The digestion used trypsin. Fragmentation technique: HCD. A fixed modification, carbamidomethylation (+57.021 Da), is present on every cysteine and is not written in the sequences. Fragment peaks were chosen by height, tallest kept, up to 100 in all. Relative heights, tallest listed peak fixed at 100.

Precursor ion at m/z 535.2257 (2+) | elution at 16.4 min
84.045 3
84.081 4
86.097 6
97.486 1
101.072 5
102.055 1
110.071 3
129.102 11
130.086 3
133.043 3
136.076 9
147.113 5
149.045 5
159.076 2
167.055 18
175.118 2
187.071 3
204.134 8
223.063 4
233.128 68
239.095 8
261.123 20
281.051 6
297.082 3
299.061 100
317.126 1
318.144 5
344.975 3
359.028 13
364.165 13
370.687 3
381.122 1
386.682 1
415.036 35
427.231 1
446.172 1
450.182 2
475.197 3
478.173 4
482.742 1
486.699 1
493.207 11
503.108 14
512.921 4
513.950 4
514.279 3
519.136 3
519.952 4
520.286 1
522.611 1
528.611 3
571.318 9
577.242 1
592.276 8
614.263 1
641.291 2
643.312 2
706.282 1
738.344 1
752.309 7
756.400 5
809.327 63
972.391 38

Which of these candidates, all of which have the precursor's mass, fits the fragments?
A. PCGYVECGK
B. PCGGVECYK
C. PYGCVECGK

C (PYGCVECGK). Ion matches (b and y): 10 for A, 3 for B and 14 for C.

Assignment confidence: secure
Peak assignments:
147.11 y1
204.13 y2
364.17 y3
493.21 y4
592.28 y5
752.31 y6
809.33 y7
972.39 y8
486.70 y8 2+
261.12 b2
318.14 b3
478.17 b4
577.24 b5
706.28 b6
129.10 y1-H2O
130.09 y1-NH3
475.20 y4-H2O
233.13 a2
450.18 a4
317.13 internal GCV
381.12 internal YGC
446.17 internal GCVE
84.05 imm E-H2O
84.08 imm K-NH3
102.06 imm E
133.04 imm C(cam)
136.08 imm Y